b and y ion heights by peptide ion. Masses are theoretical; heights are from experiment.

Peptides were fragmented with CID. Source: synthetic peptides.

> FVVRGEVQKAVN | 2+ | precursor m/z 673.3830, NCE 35
232.13 3 y2
247.14 32 b2
303.17 7 y3
346.21 6 b3
394.22 4 y7++
394.23 4 b7++
431.26 52 y4
458.26 28 b8++
500.78 5 y9++
502.31 79 b4
522.30 154 b9++
550.31 59 y10++
557.82 469 b10++
559.32 68 y5
559.34 68 b5
599.85 44 y11++
607.36 999 b11++
658.39 59 y6
688.38 152 b6
787.43 287 y7
787.45 287 b7
844.45 32 y8
915.50 548 b8
1000.55 10 y9
1043.60 142 b9
1099.62 14 y10
1114.64 24 b10
1198.69 1 y11
1213.71 25 b11

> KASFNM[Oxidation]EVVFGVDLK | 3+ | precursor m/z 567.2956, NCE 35
188.12 7 y3++
200.14 10 b2
260.20 84 y2
266.16 4 y5++
287.17 12 b3
339.69 239 y6++
348.16 37 b6++
375.22 87 y3
389.23 217 y7++
412.68 91 b7++
434.24 57 b4
462.22 440 b8++
474.29 166 y4
503.28 130 y9++
511.75 859 b9++
531.31 795 y5
548.28 168 b5
576.80 115 y10++
585.29 424 b10++
613.80 166 b11++
633.82 30 y11++
663.33 105 b12++
678.38 999 y6
695.32 38 b6
707.36 24 y12++
720.85 165 b13++
750.87 37 y13++
777.39 901 b14++
777.45 901 y7
786.39 35 y14++
824.36 109 b7
876.52 98 y8
923.43 261 b8
1005.56 25 y9
1022.50 153 b9

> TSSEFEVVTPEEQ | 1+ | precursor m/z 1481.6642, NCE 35
502.21 189 y4
552.23 3 b5
603.26 706 y5
681.27 37 b6
702.33 163 y6
780.34 194 b7
801.40 104 y7
879.41 301 b8
930.44 66 y8
980.46 999 b9
1077.51 81 y9
1206.55 131 y10
1293.58 68 y11
1335.60 427 b12
1380.62 557 y12